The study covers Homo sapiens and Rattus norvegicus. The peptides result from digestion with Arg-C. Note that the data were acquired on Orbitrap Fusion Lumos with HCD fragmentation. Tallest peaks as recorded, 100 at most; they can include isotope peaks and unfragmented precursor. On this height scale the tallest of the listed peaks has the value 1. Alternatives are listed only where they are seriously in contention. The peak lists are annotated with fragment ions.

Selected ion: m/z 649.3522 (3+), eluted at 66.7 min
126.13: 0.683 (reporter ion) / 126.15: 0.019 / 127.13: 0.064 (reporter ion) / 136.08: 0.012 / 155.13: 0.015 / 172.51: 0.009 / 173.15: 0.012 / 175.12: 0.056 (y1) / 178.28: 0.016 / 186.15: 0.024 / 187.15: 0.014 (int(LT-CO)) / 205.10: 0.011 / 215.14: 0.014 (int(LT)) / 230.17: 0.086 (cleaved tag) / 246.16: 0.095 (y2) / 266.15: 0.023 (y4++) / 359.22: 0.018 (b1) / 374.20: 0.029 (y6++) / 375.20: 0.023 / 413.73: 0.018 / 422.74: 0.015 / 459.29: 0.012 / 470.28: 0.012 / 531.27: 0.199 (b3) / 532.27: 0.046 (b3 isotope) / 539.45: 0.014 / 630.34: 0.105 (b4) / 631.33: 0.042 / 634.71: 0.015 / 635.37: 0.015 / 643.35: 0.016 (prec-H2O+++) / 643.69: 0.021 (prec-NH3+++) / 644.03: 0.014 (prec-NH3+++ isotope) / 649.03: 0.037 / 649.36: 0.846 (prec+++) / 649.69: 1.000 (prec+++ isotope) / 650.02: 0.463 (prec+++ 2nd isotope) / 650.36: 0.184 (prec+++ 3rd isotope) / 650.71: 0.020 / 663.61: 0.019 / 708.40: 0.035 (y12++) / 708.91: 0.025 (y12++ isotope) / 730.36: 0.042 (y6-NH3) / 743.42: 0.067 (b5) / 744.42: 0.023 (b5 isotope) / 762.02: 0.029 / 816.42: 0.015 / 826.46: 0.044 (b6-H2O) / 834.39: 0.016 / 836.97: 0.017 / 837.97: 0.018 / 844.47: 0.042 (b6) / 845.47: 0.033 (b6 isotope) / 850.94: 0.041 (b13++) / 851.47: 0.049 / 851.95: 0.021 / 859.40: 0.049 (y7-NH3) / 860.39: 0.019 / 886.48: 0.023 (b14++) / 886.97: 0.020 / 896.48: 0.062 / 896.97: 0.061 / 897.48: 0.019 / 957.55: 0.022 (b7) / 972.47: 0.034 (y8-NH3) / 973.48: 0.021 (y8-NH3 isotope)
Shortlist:
- [TMT6plex]-EGDVLTLLESEREAR (confidence 0.99)
Molecular formula: C79[13C]4H141N22[15N]O30
Calculated mass: 1945.0319 Da
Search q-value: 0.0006
Observed mass: 1945.035 Da